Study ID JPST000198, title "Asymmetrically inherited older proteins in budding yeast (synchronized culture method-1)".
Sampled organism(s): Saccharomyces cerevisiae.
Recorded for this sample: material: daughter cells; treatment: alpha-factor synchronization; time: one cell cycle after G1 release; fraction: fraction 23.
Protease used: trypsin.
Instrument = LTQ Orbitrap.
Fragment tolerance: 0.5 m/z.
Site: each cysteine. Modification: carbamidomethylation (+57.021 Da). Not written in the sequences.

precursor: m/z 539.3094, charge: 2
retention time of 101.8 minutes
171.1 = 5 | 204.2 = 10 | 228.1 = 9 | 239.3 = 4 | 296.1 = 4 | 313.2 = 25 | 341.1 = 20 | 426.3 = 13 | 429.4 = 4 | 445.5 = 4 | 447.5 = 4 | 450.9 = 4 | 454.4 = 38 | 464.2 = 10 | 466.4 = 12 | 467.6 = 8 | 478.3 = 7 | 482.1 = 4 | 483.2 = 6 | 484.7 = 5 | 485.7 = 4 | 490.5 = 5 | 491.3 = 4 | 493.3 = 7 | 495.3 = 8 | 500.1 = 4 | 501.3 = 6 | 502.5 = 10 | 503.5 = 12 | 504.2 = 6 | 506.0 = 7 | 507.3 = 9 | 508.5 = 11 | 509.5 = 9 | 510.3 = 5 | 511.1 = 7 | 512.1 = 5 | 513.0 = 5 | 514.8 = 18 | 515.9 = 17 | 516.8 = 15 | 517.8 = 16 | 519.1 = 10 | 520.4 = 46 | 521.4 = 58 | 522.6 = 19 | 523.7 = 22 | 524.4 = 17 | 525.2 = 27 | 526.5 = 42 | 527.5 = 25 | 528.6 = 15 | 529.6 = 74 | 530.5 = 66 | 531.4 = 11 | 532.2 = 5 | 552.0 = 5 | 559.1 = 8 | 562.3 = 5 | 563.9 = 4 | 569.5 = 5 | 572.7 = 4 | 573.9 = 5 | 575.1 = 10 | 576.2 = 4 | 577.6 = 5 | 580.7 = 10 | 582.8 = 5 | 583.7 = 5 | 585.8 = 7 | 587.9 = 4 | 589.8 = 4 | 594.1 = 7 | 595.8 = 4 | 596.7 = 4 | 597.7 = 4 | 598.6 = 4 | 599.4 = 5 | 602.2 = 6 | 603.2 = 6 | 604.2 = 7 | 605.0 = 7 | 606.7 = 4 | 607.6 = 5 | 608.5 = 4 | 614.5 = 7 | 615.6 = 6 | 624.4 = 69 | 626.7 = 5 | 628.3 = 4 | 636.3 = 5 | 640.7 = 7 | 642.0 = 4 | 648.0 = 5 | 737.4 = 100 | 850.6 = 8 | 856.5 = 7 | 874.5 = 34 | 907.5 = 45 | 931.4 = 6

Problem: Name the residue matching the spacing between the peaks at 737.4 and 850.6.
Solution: The gap comes to 113.2. The residue that fits is leucine or isoleucine (L/I), residue mass 113.1.

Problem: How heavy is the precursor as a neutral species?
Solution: It comes to 1076.604 Da, via (m/z − 1.00728) × 2.

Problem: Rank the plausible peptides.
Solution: GLGLICFLGK, 99%

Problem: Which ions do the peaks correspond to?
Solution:
- 171.1: b2
- 204.2: y2
- 228.1: b3
- 313.2: a4
- 454.4: b5
- 464.2: y4
- 614.5: b6
- 624.4: y5
- 737.4: y6
- 850.6: y7
- 856.5: b8-H2O
- 874.5: b8
- 907.5: y8